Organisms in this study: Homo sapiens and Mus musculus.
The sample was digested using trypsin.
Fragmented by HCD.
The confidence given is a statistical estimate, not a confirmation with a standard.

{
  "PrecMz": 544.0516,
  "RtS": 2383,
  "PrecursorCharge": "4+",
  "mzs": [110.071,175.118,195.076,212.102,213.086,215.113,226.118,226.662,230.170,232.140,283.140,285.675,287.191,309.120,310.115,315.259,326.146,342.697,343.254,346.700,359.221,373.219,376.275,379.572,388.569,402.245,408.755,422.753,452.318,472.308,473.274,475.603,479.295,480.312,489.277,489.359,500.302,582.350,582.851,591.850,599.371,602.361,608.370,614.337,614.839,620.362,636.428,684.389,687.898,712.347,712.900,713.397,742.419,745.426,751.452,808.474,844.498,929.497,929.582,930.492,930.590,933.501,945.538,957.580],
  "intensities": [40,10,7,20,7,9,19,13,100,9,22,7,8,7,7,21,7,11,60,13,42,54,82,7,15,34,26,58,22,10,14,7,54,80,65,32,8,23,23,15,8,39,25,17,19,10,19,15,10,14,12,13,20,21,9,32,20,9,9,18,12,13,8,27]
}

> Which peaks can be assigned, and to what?
* 110.071 = H immonium
* 175.118 = y1
* 215.113 = y2-NH3
* 226.118 = int PQ
* 230.170 = cleaved tag
* 232.140 = y2
* 283.140 = int PQG
* 315.259 = a1
* 343.254 = b1
* 373.219 = b4++
* 402.245 = y4
* 422.753 = b5++
* 452.318 = a2
* 475.603 = b11+++
* 479.295 = b6++
* 480.312 = b2
* 489.277 = y5
* 582.851 = b8-H2O++
* 591.850 = b8++
* 602.361 = y6
* 608.370 = b3
* 620.362 = b9++
* 684.389 = b10++
* 712.900 = b11++
* 713.397 = b11++ M+1
* 742.419 = y8-CH4SO
* 745.426 = b4
* 844.498 = b5
* 929.582 = a6
* 957.580 = b6

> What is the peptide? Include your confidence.
[TMT6plex]-IHQHVLPQGQGM[Oxidation]LSGIGR
Certainty: 0.99
Runners-up: none close